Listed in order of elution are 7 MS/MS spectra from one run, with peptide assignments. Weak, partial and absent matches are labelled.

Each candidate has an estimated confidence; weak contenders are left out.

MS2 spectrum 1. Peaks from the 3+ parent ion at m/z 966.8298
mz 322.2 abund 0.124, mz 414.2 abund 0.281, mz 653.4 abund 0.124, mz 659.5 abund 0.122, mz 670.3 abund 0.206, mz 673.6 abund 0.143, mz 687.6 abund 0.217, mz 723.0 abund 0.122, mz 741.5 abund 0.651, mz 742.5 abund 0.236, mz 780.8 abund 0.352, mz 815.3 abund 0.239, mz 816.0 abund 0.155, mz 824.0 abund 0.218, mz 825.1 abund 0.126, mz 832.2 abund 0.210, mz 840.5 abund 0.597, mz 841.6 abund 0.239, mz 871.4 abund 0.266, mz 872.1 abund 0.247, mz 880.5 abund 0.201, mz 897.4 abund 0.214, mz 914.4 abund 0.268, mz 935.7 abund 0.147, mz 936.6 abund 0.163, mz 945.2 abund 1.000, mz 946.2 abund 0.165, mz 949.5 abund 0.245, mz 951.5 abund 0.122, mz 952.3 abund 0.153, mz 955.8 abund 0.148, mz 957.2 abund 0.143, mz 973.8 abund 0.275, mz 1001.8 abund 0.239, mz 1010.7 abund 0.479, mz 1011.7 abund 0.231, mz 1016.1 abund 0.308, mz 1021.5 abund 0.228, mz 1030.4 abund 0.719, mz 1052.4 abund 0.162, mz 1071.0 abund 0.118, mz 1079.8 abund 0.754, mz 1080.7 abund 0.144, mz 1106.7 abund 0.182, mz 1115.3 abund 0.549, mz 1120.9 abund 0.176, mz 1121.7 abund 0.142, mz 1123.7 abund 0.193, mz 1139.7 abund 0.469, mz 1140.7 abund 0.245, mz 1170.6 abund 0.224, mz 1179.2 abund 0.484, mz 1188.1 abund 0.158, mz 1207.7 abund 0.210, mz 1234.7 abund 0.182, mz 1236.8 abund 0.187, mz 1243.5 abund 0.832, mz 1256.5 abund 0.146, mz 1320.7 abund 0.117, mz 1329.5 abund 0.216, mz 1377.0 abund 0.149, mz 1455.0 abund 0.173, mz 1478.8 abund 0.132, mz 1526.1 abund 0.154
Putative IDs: {"(+57.02)-SPFGGGVHTPELHADSLEGLVAQQPGIK": "55%"}
Neutral mass: 2897.468 Da
Peak annotations:
* 414.2 = y4
* 670.3 = y6
* 741.5 = y7
* 840.5 = y8
* 1010.7 = y10
* 1139.7 = y11
* 1455.0 = y14
* 832.2 = y16^2+
* 1001.8 = y19^2+
* 1052.4 = y20^2+
* 1120.9 = y21^2+
* 1329.5 = y26^2+
* 659.5 = b7
* 897.4 = b9
* 1123.7 = b11
* 1236.8 = b12
* 687.6 = b13^2+
* 723.0 = b14^2+
* 824.0 = b16^2+
* 945.2 = b18^2+
* 973.8 = b19^2+
* 1030.4 = b20^2+
* 1079.8 = b21^2+
* 1115.3 = b22^2+
* 1179.2 = b23^2+
* 1243.5 = b24^2+
* 1377.0 = b27^2+
* 653.4 = y6-NH3
* 871.4 = b17-H2O^2+
* 780.8 = b15^2+ or y22^3+
* 742.5 = y7 iso1
* 841.6 = y8 iso1
* 1011.7 = y10 iso1
* 1140.7 = y11 iso1

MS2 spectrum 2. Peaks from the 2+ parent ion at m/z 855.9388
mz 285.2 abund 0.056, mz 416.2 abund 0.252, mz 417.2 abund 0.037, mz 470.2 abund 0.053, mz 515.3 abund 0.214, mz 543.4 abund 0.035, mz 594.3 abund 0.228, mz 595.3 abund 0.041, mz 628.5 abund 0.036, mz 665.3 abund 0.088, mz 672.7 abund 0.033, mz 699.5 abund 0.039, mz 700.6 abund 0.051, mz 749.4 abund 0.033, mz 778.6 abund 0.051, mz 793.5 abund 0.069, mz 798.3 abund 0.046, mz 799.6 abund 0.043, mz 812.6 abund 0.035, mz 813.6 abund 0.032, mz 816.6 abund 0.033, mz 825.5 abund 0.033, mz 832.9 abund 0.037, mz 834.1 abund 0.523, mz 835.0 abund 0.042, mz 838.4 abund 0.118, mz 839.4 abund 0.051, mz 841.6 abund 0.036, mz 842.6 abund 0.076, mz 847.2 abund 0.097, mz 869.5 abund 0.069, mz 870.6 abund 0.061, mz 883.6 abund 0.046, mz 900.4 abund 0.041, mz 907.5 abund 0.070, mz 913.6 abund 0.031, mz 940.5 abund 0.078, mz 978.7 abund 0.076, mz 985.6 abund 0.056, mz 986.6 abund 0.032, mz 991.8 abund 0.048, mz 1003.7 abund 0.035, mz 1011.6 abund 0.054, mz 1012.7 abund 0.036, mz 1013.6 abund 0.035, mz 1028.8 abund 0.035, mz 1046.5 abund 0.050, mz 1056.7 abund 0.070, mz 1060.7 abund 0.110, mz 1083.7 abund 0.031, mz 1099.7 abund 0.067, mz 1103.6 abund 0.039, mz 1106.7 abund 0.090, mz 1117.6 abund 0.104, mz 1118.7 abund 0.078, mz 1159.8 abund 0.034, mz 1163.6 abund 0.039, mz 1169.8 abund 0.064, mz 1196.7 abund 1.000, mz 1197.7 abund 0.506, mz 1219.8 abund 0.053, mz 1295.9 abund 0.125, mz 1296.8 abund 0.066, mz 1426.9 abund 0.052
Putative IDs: {"(+57.02)-LNMVPDAAEAVIEGPK": "40%"}
Neutral mass: 1709.863 Da
Peak annotations:
* 543.4 = y5
* 842.6 = y8
* 913.6 = y9
* 1099.7 = y11
* 1196.7 = y12
* 1295.9 = y13
* 1426.9 = y14
* 285.2 = b2
* 416.2 = b3
* 515.3 = b4
* 798.3 = b7
* 869.5 = b8
* 825.5 = y8-NH3
* 594.3 = b5-H2O
* 699.5 = a6
* 847.2 = precursor-H2O^2+
* 417.2 = b3 iso1
* 1197.7 = y12 iso1
* 1296.8 = y13 iso1

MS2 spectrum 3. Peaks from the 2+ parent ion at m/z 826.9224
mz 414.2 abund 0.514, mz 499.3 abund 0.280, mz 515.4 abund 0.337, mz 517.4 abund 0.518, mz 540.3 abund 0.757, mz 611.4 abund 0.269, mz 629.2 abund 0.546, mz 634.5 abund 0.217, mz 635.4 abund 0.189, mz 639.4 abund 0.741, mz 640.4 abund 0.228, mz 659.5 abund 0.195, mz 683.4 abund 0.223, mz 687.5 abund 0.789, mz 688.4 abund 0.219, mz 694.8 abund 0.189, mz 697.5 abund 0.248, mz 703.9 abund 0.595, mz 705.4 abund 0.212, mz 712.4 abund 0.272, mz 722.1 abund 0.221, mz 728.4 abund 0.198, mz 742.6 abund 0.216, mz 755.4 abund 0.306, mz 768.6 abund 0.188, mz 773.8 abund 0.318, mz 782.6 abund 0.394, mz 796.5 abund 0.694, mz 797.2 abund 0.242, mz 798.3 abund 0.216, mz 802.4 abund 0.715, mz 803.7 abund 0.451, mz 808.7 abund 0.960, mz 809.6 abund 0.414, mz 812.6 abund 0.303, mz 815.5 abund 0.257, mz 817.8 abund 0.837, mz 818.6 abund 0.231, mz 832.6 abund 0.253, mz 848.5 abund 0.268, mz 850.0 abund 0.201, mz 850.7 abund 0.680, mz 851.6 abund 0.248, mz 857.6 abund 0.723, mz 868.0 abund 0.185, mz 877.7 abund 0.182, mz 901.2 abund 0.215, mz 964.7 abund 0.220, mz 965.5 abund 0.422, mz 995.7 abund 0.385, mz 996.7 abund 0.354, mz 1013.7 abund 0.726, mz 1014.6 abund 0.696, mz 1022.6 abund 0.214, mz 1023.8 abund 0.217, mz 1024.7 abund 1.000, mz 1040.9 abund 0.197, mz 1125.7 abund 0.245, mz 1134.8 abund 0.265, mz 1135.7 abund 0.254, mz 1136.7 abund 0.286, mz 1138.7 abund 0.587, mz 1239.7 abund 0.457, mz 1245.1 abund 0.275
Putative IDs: {"DLPLEEVDINTPVQA": "85%"}
Chemical formula: C72H117N17O27 | Monoisotopic mass: 1651.8305 Da | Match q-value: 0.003 | Neutral mass: 1651.830 Da | Stretches of unproven order: D1-E6, P12-A15
Peak annotations:
* 414.2 = y4
* 515.4 = y5
* 629.2 = y6
* 742.6 = y7
* 857.6 = y8
* 697.5 = b6
* 796.5 = b7
* 1024.7 = b9
* 1138.7 = b10
* 1239.7 = b11
* 611.4 = y6-H2O
* 817.8 = precursor-H2O^2+

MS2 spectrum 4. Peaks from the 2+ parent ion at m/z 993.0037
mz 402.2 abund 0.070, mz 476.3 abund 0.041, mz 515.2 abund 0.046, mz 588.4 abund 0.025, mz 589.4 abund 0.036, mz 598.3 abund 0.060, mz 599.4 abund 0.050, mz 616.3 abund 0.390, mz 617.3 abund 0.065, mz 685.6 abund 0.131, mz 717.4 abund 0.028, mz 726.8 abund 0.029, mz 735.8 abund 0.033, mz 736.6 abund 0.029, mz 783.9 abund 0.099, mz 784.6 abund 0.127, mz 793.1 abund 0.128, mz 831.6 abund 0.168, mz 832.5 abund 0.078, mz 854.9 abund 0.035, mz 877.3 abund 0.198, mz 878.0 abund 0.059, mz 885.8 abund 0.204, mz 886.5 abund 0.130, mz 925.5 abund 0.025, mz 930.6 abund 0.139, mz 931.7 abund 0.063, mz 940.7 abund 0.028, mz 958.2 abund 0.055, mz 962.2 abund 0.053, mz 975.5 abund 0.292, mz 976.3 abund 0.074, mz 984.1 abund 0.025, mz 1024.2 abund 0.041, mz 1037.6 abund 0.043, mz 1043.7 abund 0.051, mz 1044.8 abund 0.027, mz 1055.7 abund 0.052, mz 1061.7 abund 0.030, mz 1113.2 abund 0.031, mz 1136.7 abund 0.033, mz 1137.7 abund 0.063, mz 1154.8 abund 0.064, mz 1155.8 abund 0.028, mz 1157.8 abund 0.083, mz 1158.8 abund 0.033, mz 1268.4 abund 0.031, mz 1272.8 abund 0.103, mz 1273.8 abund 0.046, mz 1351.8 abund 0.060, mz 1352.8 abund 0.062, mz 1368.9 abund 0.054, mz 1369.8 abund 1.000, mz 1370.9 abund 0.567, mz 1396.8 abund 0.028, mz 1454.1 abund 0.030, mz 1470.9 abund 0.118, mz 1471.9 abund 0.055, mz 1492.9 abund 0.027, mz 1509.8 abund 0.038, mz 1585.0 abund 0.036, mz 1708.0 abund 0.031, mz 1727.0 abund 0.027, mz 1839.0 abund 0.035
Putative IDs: {"DVWNTPN(+0.98)NIVNQLSELK": "50%", "DVWNTPNN(+0.98)IVNQLSELK": "45%"}
Neutral mass: 1983.993 Da
Peak annotations (first sequence):
* 476.3 = y4
* 589.4 = y5
* 717.4 = y6
* 831.6 = y7
* 930.6 = y8
* 1043.7 = y9
* 1157.8 = y10
* 1272.8 = y11
* 1369.8 = y12
* 685.6 = y12^2+
* 1470.9 = y13
* 1585.0 = y14
* 793.1 = y14^2+
* 885.8 = y15^2+
* 616.3 = b5
* 1055.7 = b9
* 1396.8 = b12
* 1509.8 = b13
* 1839.0 = b16
* 1351.8 = y12-H2O
* 1352.8 = y12-NH3
* 783.9 = y14-H2O^2+
* 877.3 = y15-H2O^2+
* 598.3 = b5-H2O
* 925.5 = b8-NH3
* 1037.6 = b9-H2O
* 1136.7 = b10-H2O
* 1137.7 = b10-NH3
* 1492.9 = b13-NH3
* 1708.0 = b15-H2O
* 588.4 = a5
* 984.1 = precursor-H2O^2+
* 617.3 = b5 iso1
* 832.5 = y7 iso1
* 931.7 = y8 iso1
* 1044.8 = y9 iso1
* 1158.8 = y10 iso1
* 1273.8 = y11 iso1
* 1370.9 = y12 iso1
* 1471.9 = y13 iso1

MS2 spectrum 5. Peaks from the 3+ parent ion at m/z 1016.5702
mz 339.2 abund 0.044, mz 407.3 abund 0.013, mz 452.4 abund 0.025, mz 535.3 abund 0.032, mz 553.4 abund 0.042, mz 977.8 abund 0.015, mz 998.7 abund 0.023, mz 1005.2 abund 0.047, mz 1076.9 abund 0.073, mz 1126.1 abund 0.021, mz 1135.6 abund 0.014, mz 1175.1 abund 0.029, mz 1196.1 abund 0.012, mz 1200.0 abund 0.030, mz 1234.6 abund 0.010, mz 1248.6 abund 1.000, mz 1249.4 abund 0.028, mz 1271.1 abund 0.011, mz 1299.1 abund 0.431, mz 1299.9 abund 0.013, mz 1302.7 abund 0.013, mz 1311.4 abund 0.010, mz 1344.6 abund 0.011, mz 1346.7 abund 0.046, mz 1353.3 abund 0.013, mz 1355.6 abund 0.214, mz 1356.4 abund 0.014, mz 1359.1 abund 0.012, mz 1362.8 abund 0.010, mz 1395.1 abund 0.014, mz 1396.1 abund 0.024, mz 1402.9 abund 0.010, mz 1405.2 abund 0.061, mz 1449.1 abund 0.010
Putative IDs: {"(+26.02)-VNVLTPFVPAELIGEDKIEQLVLEEVK": "35%"}
Neutral mass: 3046.689 Da
Peak annotations:
* 1076.9 = y19^2+
* 1126.1 = y20^2+
* 1248.6 = y22^2+
* 1299.1 = y23^2+
* 1355.6 = y24^2+
* 1405.2 = y25^2+
* 339.2 = b3
* 452.4 = b4
* 553.4 = b5
* 535.3 = b5-H2O

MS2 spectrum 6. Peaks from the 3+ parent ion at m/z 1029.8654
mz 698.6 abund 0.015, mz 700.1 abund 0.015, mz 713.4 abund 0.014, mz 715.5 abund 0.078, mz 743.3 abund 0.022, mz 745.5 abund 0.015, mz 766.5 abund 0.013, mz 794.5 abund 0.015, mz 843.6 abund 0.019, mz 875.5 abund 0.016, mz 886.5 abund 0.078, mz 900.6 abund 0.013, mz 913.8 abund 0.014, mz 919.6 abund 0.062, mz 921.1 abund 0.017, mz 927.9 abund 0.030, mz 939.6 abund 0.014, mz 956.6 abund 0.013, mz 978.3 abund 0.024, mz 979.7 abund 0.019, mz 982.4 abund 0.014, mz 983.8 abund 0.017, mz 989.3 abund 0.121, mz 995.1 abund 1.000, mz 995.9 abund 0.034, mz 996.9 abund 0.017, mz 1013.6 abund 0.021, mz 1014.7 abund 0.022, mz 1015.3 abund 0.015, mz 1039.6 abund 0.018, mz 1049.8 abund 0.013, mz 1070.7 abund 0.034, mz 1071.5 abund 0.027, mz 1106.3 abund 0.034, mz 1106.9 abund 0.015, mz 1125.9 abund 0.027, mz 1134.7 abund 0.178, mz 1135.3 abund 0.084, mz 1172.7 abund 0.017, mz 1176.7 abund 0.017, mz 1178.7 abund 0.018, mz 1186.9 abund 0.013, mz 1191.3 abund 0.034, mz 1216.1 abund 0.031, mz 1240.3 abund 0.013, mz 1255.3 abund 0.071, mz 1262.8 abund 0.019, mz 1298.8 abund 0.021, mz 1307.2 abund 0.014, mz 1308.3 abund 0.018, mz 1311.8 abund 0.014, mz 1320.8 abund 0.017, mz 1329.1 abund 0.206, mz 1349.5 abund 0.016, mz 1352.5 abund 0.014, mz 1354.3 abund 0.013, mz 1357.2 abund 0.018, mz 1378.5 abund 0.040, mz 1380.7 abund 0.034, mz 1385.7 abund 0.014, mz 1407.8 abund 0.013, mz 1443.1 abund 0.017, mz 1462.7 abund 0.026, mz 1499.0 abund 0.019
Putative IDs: {"NLVFQIGANATQQISVNIE(+57.02)DMGADALGIK": "20%", "NLVFQIGANATQQISVNIED(+57.02)MGADALGIK": "10%"}
Neutral mass: 3086.574 Da
Peak annotations (first sequence):
* 715.5 = b6
* 1298.8 = y25-H2O^2+

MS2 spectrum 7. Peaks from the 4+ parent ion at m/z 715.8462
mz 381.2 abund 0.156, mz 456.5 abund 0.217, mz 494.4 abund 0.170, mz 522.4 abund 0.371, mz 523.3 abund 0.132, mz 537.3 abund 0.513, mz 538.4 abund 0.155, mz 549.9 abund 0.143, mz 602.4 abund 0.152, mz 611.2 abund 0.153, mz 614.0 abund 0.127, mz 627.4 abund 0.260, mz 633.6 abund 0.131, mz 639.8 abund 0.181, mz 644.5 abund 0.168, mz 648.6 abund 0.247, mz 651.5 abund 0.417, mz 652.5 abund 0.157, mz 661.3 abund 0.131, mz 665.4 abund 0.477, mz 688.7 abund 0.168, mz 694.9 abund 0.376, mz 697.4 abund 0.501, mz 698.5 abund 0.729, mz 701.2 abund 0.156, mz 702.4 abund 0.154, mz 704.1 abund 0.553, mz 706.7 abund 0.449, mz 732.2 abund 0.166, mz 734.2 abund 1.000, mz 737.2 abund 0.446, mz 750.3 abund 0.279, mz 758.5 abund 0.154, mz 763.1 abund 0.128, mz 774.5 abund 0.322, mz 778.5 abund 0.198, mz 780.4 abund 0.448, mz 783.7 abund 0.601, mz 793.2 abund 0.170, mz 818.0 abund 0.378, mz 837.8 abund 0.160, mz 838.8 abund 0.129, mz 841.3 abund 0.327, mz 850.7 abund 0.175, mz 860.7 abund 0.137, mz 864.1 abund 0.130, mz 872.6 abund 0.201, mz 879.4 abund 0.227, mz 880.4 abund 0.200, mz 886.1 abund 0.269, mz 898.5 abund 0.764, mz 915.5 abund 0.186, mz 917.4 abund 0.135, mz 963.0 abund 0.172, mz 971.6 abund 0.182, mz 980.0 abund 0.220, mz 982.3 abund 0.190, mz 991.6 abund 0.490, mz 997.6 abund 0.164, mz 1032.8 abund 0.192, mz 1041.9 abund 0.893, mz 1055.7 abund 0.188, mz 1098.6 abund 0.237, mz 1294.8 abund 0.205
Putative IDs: {"GFGFIEVEGQDDVFVHFSAIQGEGFK selected as M+1": "65%", "GFGFIEVEGQ(+0.98)DDVFVHFSAIQGEGFK": "10%"}
Neutral mass: 2859.356 Da (M+1 peak)
Peak annotations (first sequence):
* 537.3 = y5
* 665.4 = y6
* 778.5 = y7
* 611.2 = y11^2+
* 734.2 = y13^2+
* 783.7 = y14^2+
* 841.3 = y15^2+
* 898.5 = y16^2+
* 661.3 = y18^3+
* 1055.7 = y19^2+
* 704.1 = y19^3+
* 737.2 = y20^3+
* 780.4 = y21^3+
* 818.0 = y22^3+
* 886.1 = y24^3+
* 522.4 = b5
* 651.5 = b6
* 750.3 = b7
* 879.4 = b8
* 1294.8 = b12
* 697.4 = b13^2+
* 1041.9 = b19^2+
* 494.4 = a5
* 523.3 = b5 iso1
* 538.4 = y5 iso1
* 652.5 = b6 iso1

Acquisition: Material from Bacillus subtilis subsp. subtilis str. 168 was analysed. It compares small protein enrichment on small-pore solid phase material, alternative proteases to trypsin (Lys-C, Arg-C, chymotrypsin) and a proteogenomic search database, and applies the protocol to cells grown under 14 conditions. Sample details: strain: 168 trp+; material: cells; extract: trypsin digest; method: LTQ Orbitrap Elite, CID. The digest was prepared with trypsin. Peptide fragmentation: CID. The fragment scans are low resolution (about ±0.5 m/z).